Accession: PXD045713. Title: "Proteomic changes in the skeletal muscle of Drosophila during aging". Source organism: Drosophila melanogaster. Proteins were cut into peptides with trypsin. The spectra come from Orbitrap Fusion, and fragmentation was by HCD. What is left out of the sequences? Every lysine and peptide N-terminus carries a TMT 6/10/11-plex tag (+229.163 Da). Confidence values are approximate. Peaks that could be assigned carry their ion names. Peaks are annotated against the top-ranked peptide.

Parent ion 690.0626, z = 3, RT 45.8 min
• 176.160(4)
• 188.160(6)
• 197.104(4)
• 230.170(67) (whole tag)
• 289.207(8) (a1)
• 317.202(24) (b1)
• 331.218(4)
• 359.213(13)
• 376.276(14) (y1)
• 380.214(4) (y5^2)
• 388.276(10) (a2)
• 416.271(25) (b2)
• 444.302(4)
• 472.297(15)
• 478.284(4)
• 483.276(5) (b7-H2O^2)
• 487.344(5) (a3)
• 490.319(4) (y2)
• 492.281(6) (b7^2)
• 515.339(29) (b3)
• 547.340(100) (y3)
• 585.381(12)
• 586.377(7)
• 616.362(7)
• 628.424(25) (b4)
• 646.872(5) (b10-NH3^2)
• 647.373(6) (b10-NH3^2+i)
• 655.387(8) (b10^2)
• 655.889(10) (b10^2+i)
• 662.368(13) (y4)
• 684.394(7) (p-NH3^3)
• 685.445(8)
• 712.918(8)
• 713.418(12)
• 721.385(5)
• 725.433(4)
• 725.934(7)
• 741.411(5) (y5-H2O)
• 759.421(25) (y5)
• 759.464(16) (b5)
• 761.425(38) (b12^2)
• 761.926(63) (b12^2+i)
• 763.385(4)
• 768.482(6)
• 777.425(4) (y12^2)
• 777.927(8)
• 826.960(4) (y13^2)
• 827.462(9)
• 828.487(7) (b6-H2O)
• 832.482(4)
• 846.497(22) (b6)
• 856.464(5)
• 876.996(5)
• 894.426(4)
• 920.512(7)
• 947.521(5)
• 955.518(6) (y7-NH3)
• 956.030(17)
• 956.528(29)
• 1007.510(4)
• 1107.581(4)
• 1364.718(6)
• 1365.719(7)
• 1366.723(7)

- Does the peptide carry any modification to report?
  Modifications to report: none.

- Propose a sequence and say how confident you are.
  SVVLMSHLGRPDGNK [0.99]

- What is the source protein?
  Phosphoglycerate kinase (Pgk, Q01604), residues 56 to 70.

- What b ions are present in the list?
  b1, b2, b3, b4, b5, b6, b7, b10 and b12.